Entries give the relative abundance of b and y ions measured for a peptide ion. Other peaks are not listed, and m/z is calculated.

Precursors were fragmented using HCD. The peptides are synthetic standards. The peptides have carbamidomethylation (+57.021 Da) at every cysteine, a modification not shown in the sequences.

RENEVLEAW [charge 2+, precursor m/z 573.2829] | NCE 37
205.097 74 y1
265.122 2 b4²⁺
276.134 29 y2
286.151 2 b2
314.656 2 b5²⁺
400.194 3 b3
529.237 45 b4
628.305 51 b5
741.389 46 b6
870.432 100 b7
941.469 24 b8

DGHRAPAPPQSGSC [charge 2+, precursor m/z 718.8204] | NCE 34
179.048 56 y1
266.081 21 y2
310.115 5 b3
323.102 5 y3
353.175 9 b7²⁺
401.701 25 b8²⁺
410.134 10 y4
450.228 6 b9²⁺
466.216 15 b4
514.257 15 b10²⁺
537.253 14 b5
538.193 1 y5
557.773 5 b11²⁺
586.284 6 b12²⁺
629.800 5 b13²⁺
632.796 5 y12²⁺
634.306 4 b6
635.245 19 y6
705.343 100 b7
732.298 84 y7
802.395 13 b8
899.448 2 b9
900.388 2 y9
971.425 2 y10
1027.507 13 b10
1114.539 2 b11
1127.526 5 y11
1171.560 3 b12
1258.592 2 b13

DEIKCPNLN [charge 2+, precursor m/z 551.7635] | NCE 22
133.061 70 y1
245.077 100 b2
246.145 29 y2
358.161 33 b3
429.195 54 b7²⁺
457.241 23 y4
485.737 51 b8²⁺
617.271 31 y5
646.286 26 b5
745.366 91 y6
857.382 72 b7
858.450 63 y7
970.466 66 b8

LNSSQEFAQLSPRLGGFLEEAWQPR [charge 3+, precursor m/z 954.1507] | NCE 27
175.119 2 y1
228.134 44 b2
272.172 8 y2
315.166 17 b3
400.230 4 y3
402.198 3 b4
530.257 6 b5
586.310 5 y4
657.347 10 y5
659.299 9 b6
779.910 3 y13²⁺
786.389 11 y6
806.368 5 b7
828.436 80 y14²⁺
871.952 100 y15²⁺
877.405 4 b8
915.432 9 y7
916.968 1 b17²⁺
928.494 57 y16²⁺
992.524 61 y17²⁺
1005.464 5 b9
1028.042 83 y18²⁺
1101.576 84 y19²⁺
1118.548 6 b10
1166.098 70 y20²⁺
1175.584 2 y9
1205.580 3 b11
1230.127 38 y21²⁺
1231.111 31 b22²⁺
1232.606 2 y10
1273.643 37 y22²⁺
1289.627 5 y11
1317.159 64 y23²⁺
1374.180 8 y24²⁺
1402.711 1 y12

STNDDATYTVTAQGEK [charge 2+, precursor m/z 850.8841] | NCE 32
147.113 13 y1
189.087 15 b2
333.177 37 y3
418.157 14 b4
461.235 34 y4
532.273 50 y5
533.184 9 b5
633.320 93 y6
732.389 39 y7
833.436 93 y8
996.500 100 y9
1097.547 98 y10
1168.584 44 y11
1283.611 24 y12
1398.638 15 y13
1512.681 10 y14